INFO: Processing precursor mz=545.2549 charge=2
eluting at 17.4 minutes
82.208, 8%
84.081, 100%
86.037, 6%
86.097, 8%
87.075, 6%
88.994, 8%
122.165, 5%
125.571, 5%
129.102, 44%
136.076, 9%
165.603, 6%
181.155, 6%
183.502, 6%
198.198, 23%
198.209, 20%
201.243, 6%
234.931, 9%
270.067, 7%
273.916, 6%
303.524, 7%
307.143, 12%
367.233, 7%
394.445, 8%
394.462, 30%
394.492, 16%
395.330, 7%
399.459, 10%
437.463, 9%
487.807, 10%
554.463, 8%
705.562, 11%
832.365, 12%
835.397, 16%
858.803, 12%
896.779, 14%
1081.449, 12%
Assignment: KEYYQAC(cam)K
Assignment confidence: very likely
Lower-ranked matches: n/a
Chemical formula: C48H72N12O15S
Error: -0.8 ppm
Cleavages seen: 2 of 7
Taxon: Schistosoma mansoni
Neutral mass: 1088.495 Da
Residues the ladder does not order: K1-E2, Y3-A6, C7-K8
What each peak is:
Imm-K-17: 84.08
y1-18: 129.10
y2: 307.14
y6: 832.37
Imm-Y: 136.08

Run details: The specimen is from Schistosoma mansoni. Sample conditions: material: esophageal fragment; time: adult, 45 days after mouse infection. The peptides result from digestion with trypsin.